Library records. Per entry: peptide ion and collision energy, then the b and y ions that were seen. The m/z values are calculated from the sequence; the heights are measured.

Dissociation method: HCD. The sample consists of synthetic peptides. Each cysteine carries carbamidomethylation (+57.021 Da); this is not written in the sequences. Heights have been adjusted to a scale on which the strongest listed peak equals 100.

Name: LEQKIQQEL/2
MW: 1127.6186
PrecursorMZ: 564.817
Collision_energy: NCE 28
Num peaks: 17
132.102 19 y(1)
243.134 100 b(2)
261.145 7 y(2)
371.193 29 b(3)
389.203 7 y(3)
434.748 7 b(7)++
443.753 6 y(7)++
499.269 28 b(8)++
517.262 5 y(4)
612.372 18 b(5)
630.346 5 y(5)
740.430 21 b(6)
758.441 18 y(6)
868.489 29 b(7)
886.499 45 y(7)
997.531 16 b(8)
1015.542 18 y(8)

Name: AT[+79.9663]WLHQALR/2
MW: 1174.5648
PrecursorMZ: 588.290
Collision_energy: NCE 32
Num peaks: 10
175.119 15 y(1)
288.203 5 y(2)
312.682 27 y(5)++
359.240 14 y(3)
369.224 11 y(6)++
462.264 15 y(7)++
487.299 41 y(4)
624.358 100 y(5)
737.442 52 y(6)
923.521 12 y(7)

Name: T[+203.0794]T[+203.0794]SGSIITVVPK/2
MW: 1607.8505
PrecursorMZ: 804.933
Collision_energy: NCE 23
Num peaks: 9
244.166 84 y(2)
343.234 43 y(3)
500.806 7 y(10)++
543.350 31 y(5)
656.434 34 y(6)
769.518 24 y(7)
856.550 7 y(8)
913.572 32 y(9)
1000.604 100 y(10)

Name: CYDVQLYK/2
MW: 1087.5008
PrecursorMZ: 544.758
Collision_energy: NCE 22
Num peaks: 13
147.113 16 y(1)
310.176 23 y(2)
324.101 25 b(2)
423.260 13 y(3)
439.128 19 b(3)
538.197 5 b(4)
551.319 18 y(4)
650.387 18 y(5)
666.255 5 b(5)
765.414 100 y(6)
779.339 9 b(6)
928.477 17 y(7)
942.403 6 b(7)

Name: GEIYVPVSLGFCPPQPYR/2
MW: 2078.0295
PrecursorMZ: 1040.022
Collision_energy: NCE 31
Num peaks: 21
175.119 3 y(1)
187.071 7 b(2)
300.155 39 b(3)
435.235 16 y(3)
463.219 14 b(4)
562.287 3 b(5)
563.294 2 y(4)
660.346 2 y(5)
757.399 21 y(6)
758.408 7 b(7)
759.382 3 y(13)++
917.430 10 y(7)
1064.498 5 y(8)
1121.520 21 y(9)
1234.604 6 y(10)
1321.636 15 y(11)
1322.645 7 b(12)
1420.704 3 y(12)
1517.757 100 y(13)
1616.825 3 y(14)
1779.889 2 y(15)

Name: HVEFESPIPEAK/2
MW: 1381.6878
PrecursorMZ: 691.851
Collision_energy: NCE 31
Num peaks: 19
147.113 23 y(1)
218.150 35 y(2)
237.135 55 b(2)
347.193 5 y(3)
366.177 12 b(3)
413.690 3 b(7)++
444.245 100 y(4)
513.246 5 b(4)
623.322 3 y(11)++
642.288 13 b(5)
654.382 15 y(6)
729.320 17 b(6)
741.414 14 y(7)
870.457 4 y(8)
939.457 32 b(8)
1017.525 13 y(9)
1146.568 43 y(10)
1165.552 5 b(10)
1245.636 13 y(11)

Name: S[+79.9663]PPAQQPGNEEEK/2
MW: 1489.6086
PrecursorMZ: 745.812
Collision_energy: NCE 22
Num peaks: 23
147.113 4 y(1)
265.058 2 b(2)
276.155 6 y(2)
362.111 2 b(3)
405.198 4 y(3)
433.148 5 b(4)
529.741 1 y(9)++
534.241 4 y(4)
561.207 10 b(5)
613.786 44 y(11)++
648.284 3 y(5)
662.312 21 y(12)++
689.265 27 b(6)
705.305 3 y(6)
802.358 100 y(7)
930.416 26 y(8)
957.383 2 b(9)
1058.475 12 y(9)
1086.425 2 b(10)
1129.512 18 y(10)
1215.468 3 b(11)
1226.565 9 y(11)
1344.510 3 b(12)

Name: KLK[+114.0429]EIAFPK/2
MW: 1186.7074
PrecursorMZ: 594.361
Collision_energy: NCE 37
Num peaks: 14
147.113 29 y(1)
242.186 3 b(2)
244.166 100 y(2)
391.234 10 y(3)
462.271 2 y(4)
484.324 4 b(3)
575.355 2 y(5)
613.367 9 b(4)
704.398 7 y(6)
726.451 9 b(5)
797.488 21 b(6)
944.556 21 b(7)
946.536 6 y(7)
1059.620 4 y(8)

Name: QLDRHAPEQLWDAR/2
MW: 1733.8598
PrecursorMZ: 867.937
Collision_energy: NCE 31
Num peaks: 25
175.119 10 y(1)
242.150 1 b(2)
246.156 100 y(2)
361.183 2 y(3)
513.278 7 b(4)
538.268 2 b(9)++
547.262 2 y(4)
594.810 3 b(10)++
611.802 2 y(10)++
650.337 4 b(5)
660.346 2 y(5)
689.852 36 y(11)++
721.374 6 b(6)
745.363 4 b(12)++
747.366 3 y(12)++
780.881 1 b(13)++
788.405 7 y(6)
947.469 6 b(8)
1014.500 12 y(8)
1075.528 1 b(9)
1085.537 7 y(9)
1188.612 1 b(10)
1222.596 10 y(10)
1489.718 35 b(12)
1560.755 2 b(13)

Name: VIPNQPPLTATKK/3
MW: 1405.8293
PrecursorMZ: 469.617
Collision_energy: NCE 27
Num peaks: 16
147.113 3 y(1)
213.160 18 b(2)
274.674 2 y(5)++
376.255 2 y(3)
428.269 6 y(8)++
447.293 4 y(4)
492.298 1 y(9)++
548.340 10 y(5)
549.319 5 y(10)++
597.846 100 y(11)++
654.388 1 y(12)++
661.424 2 y(6)
758.477 6 y(7)
855.530 40 y(8)
983.588 5 y(9)
1097.631 2 y(10)

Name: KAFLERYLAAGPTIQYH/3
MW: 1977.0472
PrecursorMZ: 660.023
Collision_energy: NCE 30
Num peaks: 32
156.077 100 y(1)
200.139 7 b(2)
319.140 37 y(2)
347.208 2 b(3)
379.695 17 y(6)++
408.206 4 y(7)++
447.199 9 y(3)
460.292 2 b(4)
511.295 7 b(8)++
546.814 13 b(9)++
560.283 7 y(4)
582.332 9 b(10)++
610.843 9 b(11)++
659.369 2 b(12)++
661.330 6 y(5)
695.367 4 y(12)++
709.893 15 b(13)++
758.383 11 y(6)
759.889 6 y(13)++
766.435 9 b(14)++
815.405 13 y(7)
816.431 17 y(14)++
830.464 17 b(15)++
886.442 7 y(8)
889.965 28 y(15)++
911.996 11 b(16)++
925.483 26 y(16)++
957.479 6 y(9)
1021.583 4 b(8)
1092.620 6 b(9)
1163.657 6 b(10)
1220.679 6 b(11)

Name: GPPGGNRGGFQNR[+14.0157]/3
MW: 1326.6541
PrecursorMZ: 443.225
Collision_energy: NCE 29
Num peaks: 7
155.081 8 b(2)
189.135 1 y(1)
510.260 1 y(9)++
538.771 10 y(10)++
578.305 2 y(4)
587.297 100 y(11)++
692.347 1 y(6)

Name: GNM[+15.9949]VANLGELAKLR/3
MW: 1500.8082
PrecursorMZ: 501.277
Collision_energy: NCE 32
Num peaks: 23
172.072 21 b(2)
175.119 11 y(1)
244.171 5 y(4)++
288.203 14 y(2)
300.713 14 y(5)++
319.107 30 b(3)
365.235 4 y(6)++
393.745 21 y(7)++
416.298 22 y(3)
418.175 2 b(4)
450.287 27 y(8)++
487.335 50 y(4)
507.309 37 y(9)++
542.827 100 y(10)++
592.362 38 y(11)++
600.419 37 y(5)
603.255 1 b(6)
665.879 10 y(12)++
729.462 18 y(6)
786.483 82 y(7)
899.567 21 y(8)
1013.610 12 y(9)
1084.647 8 y(10)